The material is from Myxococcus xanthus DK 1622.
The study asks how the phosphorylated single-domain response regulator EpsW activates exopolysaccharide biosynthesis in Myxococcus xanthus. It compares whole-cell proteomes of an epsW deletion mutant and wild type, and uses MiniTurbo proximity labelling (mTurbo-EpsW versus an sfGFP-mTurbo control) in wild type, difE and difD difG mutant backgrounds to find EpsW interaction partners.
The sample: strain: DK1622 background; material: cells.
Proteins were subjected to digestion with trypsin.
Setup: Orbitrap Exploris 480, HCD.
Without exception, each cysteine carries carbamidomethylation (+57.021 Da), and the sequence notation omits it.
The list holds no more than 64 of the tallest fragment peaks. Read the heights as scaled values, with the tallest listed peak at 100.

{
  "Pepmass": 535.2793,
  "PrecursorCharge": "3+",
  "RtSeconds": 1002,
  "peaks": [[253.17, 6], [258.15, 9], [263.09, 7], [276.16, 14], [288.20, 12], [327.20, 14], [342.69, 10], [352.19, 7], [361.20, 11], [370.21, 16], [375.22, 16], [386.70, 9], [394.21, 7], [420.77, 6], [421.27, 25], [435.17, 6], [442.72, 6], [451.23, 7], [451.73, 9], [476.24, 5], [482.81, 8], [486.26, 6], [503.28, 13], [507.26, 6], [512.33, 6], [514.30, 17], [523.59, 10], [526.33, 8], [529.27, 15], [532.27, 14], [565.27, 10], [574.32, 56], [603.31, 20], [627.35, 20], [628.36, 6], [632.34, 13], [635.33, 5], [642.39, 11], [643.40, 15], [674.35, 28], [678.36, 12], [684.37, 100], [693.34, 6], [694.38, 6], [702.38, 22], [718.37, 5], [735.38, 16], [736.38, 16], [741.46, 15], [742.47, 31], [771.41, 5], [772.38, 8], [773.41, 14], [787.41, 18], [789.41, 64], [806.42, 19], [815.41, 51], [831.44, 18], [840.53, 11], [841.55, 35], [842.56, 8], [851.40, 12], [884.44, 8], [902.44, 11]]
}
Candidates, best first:
1. LRIEDGMSQAQVEK [90%]
Chemical formula: C66H114N20O24S
Mass error: +7.8 ppm
Intensity explained: 47%
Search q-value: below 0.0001
Protein match: DUF676 domain-containing protein (MXAN_6207, Q1CZ35)
Location: 225-238
Organism: Myxococcus xanthus
Neutral mass: 1602.816 Da
Residues the ladder does not order: L1-D5, E13-K14
Assigned peaks: y2 (276.16), y3 (375.22), y4 (503.28), y5 (574.32), y6 (702.38), y7 (789.41), b5 (627.35), b6 (684.37), b6++ (342.69), b7 (815.41), b8 (902.44), b8++ (451.73), y2-H2O (258.15), y4-NH3 (486.26), y7-NH3 (772.38), y7-NH3++ (386.70), b2-NH3 (253.17), b8-H2O (884.44), b8-H2O++ (442.72), a7 (787.41), precursor-H2O+++ (529.27)
Likely co-fragmented peptide: NIVVKPELR [z=2] - y2 (288.20), b3 (327.20), y4 (514.30), y5 (642.39), y6 (741.46), y7 (840.53)